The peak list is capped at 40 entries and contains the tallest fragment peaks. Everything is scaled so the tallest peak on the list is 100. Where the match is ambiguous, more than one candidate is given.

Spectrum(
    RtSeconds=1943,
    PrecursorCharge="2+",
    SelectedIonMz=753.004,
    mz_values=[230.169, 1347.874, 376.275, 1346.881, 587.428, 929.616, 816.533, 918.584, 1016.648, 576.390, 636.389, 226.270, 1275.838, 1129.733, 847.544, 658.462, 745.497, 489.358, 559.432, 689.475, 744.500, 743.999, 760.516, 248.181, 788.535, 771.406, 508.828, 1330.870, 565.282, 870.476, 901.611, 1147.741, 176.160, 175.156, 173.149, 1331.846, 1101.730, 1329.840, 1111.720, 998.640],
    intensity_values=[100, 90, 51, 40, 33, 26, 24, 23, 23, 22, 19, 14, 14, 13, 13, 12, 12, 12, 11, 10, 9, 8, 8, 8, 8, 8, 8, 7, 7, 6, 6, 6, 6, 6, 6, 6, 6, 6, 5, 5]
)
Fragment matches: 376.275 = y1 | 489.358 = y2 | 576.390 = y3 | 689.475 = y4 | 760.516 = y5 | 847.544 = y6 | 918.584 = y7 | 587.428 = b1 | 658.462 = b2 | 745.497 = b3 | 816.533 = b4 | 929.616 = b5 | 1016.648 = b6 | 508.828 = b6 2+ | 1129.733 = b7 | 998.640 = b6-H2O | 1111.720 = b7-H2O | 559.432 = a1 | 788.535 = a4 | 743.999 = precursor-H2O 2+ | 230.169 = cleaved tag | 744.500 = precursor-H2O 2+ M+1
Proposed peptide: [+229.1629]-K[+229.1629]ASAISIK[+229.1629] (confident, 99%)
Mods: a TMT 6/10/11-plex tag on the N-terminus, a TMT 6/10/11-plex tag on K1 and a TMT 6/10/11-plex tag on K8
Molecular formula: C60[13C]12H128N13[15N]3O17
Share of listed intensity explained: 63%
Bond coverage: 7 of 7
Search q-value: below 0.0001
Taxon: Homo sapiens
Observed mass: 1503.993 Da
Order taken from the database: none

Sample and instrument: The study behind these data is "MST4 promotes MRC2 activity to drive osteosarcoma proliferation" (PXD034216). Origin (species): Homo sapiens. Conditions of this sample: strain: SaOS-2; material: osteosarcoma cells; tmt mix: MST4 overexpression and empty vector control, three replicates each. Cleaved with trypsin. Instrument used: Orbitrap Fusion. Fragmentation used: HCD.